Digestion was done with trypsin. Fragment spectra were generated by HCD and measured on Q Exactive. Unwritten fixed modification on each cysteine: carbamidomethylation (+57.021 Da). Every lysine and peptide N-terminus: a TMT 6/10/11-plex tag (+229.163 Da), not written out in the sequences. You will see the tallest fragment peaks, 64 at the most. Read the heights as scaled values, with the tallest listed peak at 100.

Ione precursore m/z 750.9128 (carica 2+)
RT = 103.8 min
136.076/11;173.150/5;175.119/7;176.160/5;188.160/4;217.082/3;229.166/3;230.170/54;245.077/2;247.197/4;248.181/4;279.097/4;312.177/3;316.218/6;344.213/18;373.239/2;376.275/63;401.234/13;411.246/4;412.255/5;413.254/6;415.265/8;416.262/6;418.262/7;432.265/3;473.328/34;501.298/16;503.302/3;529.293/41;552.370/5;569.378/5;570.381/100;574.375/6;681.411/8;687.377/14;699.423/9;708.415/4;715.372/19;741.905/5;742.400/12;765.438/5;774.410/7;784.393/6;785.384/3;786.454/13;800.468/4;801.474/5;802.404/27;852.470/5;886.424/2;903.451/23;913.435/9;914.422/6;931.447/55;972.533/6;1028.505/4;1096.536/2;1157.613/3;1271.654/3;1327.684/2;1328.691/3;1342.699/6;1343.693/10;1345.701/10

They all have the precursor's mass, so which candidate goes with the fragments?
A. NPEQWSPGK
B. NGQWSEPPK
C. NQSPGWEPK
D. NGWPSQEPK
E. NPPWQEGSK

B, namely NGQWSEPPK.

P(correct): 0.99
Fragment matches: 376.275: y1, 473.328: y2, 570.381: y3, 699.423: y4, 786.454: y5, 972.533: y6, 1157.613: y8, 344.213: b1, 401.234: b2, 529.293: b3, 715.372: b4, 802.404: b5, 931.447: b6, 1028.505: b7, 552.370: y3-H2O, 681.411: y4-H2O, 784.393: b5-H2O, 785.384: b5-NH3, 913.435: b6-H2O, 914.422: b6-NH3, 316.218: a1, 373.239: a2, 501.298: a3, 687.377: a4, 774.410: a5, 903.451: a6, 741.905: p-H2O++, 742.400: p-NH3++, 217.082: int SE, 230.170: tag ion